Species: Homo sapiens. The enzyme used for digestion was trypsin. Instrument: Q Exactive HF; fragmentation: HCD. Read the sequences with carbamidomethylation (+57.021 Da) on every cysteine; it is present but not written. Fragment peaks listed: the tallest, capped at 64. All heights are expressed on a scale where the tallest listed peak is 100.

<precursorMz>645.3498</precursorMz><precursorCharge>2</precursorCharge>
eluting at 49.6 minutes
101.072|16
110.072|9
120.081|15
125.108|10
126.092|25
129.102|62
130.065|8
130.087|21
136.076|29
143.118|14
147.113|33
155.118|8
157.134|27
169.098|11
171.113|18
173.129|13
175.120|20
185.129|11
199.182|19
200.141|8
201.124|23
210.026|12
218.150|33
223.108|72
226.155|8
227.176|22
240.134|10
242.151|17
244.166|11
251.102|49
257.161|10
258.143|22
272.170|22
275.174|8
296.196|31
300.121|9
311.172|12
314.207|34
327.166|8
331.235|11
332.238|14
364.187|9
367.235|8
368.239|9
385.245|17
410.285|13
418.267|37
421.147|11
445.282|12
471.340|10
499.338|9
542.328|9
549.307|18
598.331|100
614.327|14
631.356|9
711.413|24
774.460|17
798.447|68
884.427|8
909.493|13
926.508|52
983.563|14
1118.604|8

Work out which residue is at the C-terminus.
Arginine [R].

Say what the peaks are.
  101.07 Q immonium
  136.08 Y immonium
  175.12 y1
  223.11 a2
  251.10 b2
  272.17 y2
  327.17 internal PQT
  364.19 b3
  598.33 y5
  711.41 y6
  798.45 y7
  926.51 y8

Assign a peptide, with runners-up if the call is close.
SYIQSLPQTPR
Reliability: very likely, 90%